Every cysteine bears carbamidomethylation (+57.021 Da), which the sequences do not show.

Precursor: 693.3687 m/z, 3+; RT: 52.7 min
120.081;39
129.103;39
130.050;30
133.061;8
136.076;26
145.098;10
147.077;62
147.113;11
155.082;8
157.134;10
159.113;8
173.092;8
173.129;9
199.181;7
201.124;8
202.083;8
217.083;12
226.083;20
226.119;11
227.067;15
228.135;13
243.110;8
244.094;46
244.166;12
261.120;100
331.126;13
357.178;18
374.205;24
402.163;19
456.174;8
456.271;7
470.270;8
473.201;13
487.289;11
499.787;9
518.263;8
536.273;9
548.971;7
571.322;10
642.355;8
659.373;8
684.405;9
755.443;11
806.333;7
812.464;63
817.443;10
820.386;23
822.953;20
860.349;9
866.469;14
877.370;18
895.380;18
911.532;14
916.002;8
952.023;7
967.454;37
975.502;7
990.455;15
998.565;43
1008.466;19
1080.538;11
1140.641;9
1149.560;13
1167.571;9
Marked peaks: 147.113 y1, 470.270 y4, 571.322 y5, 684.405 y6, 755.443 y7, 812.464 y8, 911.532 y9, 456.271 y9²⁺, 998.565 y10, 499.787 y10²⁺, 975.502 y19²⁺, 820.386 b8, 967.454 b9, 1080.538 b10, 1167.571 b11, 129.103 y1-H2O, 1149.560 b11-H2O, 228.135 int(AGV), 357.178 int(EAGV), 120.081 immonium F, 136.076 immonium Y
Matches: {"KYGEAGVDFISVGALTHSVK": "99%"}
Modified residues: none
Theoretical neutral mass: 2077.0844 Da
Mass error: -0.1 ppm
Intensity explained: 38%
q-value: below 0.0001
Precursor neutral mass: 2077.084 Da
Stretches of unproven order: Y2-D8, H17-V19

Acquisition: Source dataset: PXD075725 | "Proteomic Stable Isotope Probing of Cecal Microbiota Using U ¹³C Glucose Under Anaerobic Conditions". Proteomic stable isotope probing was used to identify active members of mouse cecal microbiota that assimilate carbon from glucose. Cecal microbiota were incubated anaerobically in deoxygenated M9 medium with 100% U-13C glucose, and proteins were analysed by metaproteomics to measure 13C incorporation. Conditions of this sample: organism: mouse cecal microbiota; treatment: 100% U-13C glucose labelling; medium: deoxygenated M9 medium with 0.3 g/L sodium thioglycolate; setting: anaerobic incubation. The protein sample was treated with trypsin for digestion. MS/MS on Orbitrap Fusion Lumos, fragmentation by HCD.